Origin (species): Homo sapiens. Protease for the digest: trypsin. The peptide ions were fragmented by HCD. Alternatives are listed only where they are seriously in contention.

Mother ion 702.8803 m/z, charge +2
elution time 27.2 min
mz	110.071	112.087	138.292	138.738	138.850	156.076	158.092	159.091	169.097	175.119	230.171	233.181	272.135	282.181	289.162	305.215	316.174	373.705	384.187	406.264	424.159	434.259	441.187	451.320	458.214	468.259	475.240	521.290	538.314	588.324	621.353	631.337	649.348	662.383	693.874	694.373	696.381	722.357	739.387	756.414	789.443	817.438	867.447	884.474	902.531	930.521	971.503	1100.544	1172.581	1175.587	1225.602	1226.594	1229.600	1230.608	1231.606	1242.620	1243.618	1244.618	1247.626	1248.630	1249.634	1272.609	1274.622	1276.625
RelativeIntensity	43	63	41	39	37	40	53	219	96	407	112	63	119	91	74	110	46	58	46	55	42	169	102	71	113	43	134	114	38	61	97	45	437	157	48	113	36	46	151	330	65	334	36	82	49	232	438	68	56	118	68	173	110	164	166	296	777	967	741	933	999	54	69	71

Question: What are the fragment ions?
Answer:
ion	m/z
y1 +R	175.119
y2 +N	289.162
y3 +W	475.240
y4 +I	588.324
y6 +PA	756.414
y7 +Q	884.474
y8 +S	971.503
b1 +[+304.2071]-E	434.259
b2 +S	521.290
b3 +Q	649.348
b5 +PA	817.438
b6 +I	930.521
y1-NH3	158.092
y2-NH3	272.135
y3-NH3	458.214
y6-NH3	739.387
y7-NH3	867.447
b3-H2O	631.337
a1	406.264
a3	621.353
a5	789.443
a6	902.531
p-H2O++	693.874
p-NH3++	694.373
internal PAI	282.181
internal SQPA	384.187
internal PAIW	468.259
R-NH3 immonium	112.087
W immonium	159.091
intact tag	305.215

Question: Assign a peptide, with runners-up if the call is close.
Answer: [+304.2071]-ESQPAIWNR, probability 99%

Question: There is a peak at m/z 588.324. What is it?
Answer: m/z 588.324 is labelled y4, which refers to the last 4 residues (IWNR), charge 1+.